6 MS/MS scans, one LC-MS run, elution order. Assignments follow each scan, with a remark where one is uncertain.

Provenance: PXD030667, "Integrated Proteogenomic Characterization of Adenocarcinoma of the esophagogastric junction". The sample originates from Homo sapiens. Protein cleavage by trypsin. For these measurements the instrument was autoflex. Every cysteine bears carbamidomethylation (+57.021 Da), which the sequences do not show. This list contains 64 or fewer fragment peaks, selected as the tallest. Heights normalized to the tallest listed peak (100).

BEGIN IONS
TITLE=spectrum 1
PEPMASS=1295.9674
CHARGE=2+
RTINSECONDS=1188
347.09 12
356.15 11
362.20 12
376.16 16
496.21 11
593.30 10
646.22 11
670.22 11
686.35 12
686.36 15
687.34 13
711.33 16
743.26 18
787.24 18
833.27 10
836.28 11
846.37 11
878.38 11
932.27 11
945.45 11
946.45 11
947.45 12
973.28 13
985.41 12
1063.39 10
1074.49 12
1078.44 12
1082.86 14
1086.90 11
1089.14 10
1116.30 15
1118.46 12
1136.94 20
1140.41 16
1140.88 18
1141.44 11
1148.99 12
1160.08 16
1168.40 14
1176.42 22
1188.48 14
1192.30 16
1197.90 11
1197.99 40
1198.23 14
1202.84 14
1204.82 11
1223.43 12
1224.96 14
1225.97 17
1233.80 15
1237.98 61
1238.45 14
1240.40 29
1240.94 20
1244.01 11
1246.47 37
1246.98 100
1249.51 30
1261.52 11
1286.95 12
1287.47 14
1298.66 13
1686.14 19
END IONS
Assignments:
686.35 → y_7
846.37 → y_8 +C
945.45 → y_9 +V
1074.49 → y_10 +E
833.27 → b_7
1246.47 → precursor-H3PO4^2
1286.95 → precursor-NH3^2
946.45 → y_9 isotope
947.45 → y_9 2nd isotope
1246.98 → precursor-H3PO4^2 isotope
Putative peptide: HT(ph)PNTSDNEGS(ph)DTEVCGPNSPSK via the M+1 peak
How sure: 0.15
Other candidates: HTPNTS(ph)DNEGS(ph)DTEVCGPNSPSK via the M+1 peak (0.15); HTPNT(ph)SDNEGS(ph)DTEVCGPNSPSK via the M+1 peak (0.05); HT(ph)PNTSDNEGSDT(ph)EVCGPNSPSK via the M+1 peak (0.05)
Too few site-determining ions to place the modification firmly.

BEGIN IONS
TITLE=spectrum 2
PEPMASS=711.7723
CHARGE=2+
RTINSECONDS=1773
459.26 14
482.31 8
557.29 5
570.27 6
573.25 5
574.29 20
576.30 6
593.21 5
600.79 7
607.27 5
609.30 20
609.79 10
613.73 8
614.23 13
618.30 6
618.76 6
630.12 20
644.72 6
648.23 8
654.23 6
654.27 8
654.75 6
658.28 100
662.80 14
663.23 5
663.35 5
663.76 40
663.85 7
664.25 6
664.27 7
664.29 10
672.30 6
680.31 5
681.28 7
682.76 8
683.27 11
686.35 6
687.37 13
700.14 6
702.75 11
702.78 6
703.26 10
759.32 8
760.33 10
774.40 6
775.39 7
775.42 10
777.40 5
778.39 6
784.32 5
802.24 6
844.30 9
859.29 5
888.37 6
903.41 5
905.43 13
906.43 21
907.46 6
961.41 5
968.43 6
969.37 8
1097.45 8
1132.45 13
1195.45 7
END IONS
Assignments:
459.26 → y_4
574.29 → y_5 +D
687.37 → y_6 +I
774.40 → y_7 +S
1132.45 → y_9 +DY(ph)
630.12 → b_4-H2O
702.75 → precursor-NH3^2
Putative peptide: ECDY(ph)SIDGINR via the M+1 peak
How sure: 0.90
Other candidates: none close

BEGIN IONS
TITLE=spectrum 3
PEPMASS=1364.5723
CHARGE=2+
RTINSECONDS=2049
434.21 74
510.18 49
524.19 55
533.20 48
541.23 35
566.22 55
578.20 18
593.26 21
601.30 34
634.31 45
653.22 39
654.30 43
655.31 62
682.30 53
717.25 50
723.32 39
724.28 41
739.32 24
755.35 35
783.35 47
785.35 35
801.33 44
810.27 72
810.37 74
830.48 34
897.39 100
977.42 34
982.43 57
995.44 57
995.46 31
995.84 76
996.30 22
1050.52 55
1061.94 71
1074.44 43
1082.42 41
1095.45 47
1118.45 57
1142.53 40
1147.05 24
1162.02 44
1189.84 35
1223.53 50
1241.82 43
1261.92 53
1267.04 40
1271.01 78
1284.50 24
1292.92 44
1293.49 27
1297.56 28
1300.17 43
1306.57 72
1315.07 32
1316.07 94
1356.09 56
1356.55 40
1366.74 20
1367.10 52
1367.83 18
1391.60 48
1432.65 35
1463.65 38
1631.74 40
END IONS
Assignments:
810.37 → y_7
1463.65 → y_14
1271.01 → y_23^2
654.30 → b_6
783.35 → b_7 +E
897.39 → b_8 +N
977.42 → y_9-NH3
723.32 → y_14-H2O^2
1631.74 → y_16-H3PO4
1223.53 → b_12-H3PO4
801.33 → b_15-H2O^2
755.35 → a_7
1315.07 → precursor-H3PO4^2
Putative peptide: SVCGHLENTS(ph)VGNSPNPSSAENSFR via the M+1 peak
How sure: 0.50
Other candidates: SVCGHLENT(ph)SVGNSPNPSSAENSFR via the M+1 peak (0.15); S(ph)VCGHLENTSVGNSPNPSSAENSFR via the M+1 peak (0.05)
Too few site-determining ions to place the modification firmly.

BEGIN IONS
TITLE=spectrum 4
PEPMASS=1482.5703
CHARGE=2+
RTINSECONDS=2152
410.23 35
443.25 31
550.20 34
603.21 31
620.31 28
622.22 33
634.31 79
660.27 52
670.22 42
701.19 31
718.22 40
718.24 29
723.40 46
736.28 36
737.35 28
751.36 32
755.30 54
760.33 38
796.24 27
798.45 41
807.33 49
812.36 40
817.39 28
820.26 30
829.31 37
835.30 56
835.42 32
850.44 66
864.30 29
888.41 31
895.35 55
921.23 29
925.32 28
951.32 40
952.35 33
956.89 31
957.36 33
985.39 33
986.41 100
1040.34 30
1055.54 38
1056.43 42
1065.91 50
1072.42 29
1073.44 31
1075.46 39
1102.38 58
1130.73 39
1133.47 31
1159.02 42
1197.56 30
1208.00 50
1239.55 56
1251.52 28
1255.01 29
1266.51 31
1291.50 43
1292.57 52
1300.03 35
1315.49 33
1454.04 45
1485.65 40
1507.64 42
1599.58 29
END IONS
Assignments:
634.31 → y_6
985.39 → y_9 +PSS(ph)
1072.42 → y_10 +S
956.89 → y_18^2
835.30 → b_8
603.21 → b_6-H2O
718.24 → b_7-H2O
Putative peptide: SGSMEEDVDTSPGGDYYTSPSS(ph)PTSSSR via the M+1 peak
How sure: 0.40
Other candidates: SGSMEEDVDTSPGGDYYTSPS(ph)SPTSSSR via the M+1 peak (0.10); SGSMEEDVDTSPGGDYYTS(ph)PSSPTSSSR via the M+1 peak (0.05)
Too few site-determining ions to place the modification firmly.

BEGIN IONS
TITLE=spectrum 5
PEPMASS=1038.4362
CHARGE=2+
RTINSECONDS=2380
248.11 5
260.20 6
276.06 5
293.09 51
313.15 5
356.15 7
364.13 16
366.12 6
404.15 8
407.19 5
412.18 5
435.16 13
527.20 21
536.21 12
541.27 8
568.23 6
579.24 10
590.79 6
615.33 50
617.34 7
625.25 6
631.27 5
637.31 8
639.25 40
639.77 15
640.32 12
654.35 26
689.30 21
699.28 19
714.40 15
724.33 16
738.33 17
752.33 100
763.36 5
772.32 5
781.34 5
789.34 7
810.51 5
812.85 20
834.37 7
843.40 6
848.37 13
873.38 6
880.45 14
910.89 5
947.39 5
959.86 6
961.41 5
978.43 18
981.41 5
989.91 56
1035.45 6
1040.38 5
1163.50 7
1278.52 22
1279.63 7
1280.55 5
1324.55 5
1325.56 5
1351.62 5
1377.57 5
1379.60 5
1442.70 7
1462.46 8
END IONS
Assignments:
293.09 → y_2 +CN
364.13 → y_3 +A
435.16 → y_4 +A
536.21 → y_5 +T
699.28 → y_6 +Y
1324.55 → y_12
639.25 → b_5
752.33 → b_6 +L
978.43 → b_8 +PE
1035.45 → b_9 +G
1163.50 → b_10 +Q
1278.52 → b_11 +D
639.77 → b_11^2
689.30 → b_12^2 +V
276.06 → y_2-NH3
541.27 → b_5-H3PO4
654.35 → b_6-H3PO4
880.45 → b_8-H3PO4
961.41 → b_8-NH3
590.79 → b_11-H3PO4^2
1279.63 → b_12-H3PO4
640.32 → b_12-H3PO4^2
1442.70 → b_13-H3PO4
812.85 → b_14-NH3^2
848.37 → b_15-NH3^2
843.40 → b_16-H3PO4^2
724.33 → a_6
527.20 → PEGQD internal
1325.56 → y_12 isotope
Putative peptide: RVS(ph)TDLPEGQDVYTAACN
How sure: 0.65
Other candidates: RVST(ph)DLPEGQDVYTAACN (0.30)
Too few site-determining ions to place the modification firmly.

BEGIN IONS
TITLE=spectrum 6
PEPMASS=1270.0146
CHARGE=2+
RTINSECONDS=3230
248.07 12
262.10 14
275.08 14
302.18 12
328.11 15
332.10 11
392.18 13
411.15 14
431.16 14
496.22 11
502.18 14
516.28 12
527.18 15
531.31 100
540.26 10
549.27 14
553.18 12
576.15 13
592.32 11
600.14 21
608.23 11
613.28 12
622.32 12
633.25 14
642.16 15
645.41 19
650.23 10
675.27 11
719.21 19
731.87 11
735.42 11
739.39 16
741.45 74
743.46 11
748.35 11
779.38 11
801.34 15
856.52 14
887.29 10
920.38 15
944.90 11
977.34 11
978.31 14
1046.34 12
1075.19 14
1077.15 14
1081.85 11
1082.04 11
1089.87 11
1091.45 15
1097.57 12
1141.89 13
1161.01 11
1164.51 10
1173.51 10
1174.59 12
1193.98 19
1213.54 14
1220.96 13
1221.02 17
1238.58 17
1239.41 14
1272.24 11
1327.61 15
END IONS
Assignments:
531.31 → y_5
741.45 → y_7 +PL
275.08 → b_2 +NC
502.18 → b_5-H2O
650.23 → b_6-NH3
Putative peptide: NCSGTFCDACS(ph)TNELPLPSSIK via the M+1 peak
How sure: 0.35
Other candidates: NCSGTFCDACST(ph)NELPLPSSIK via the M+1 peak (0.20)
Too few site-determining ions to place the modification firmly.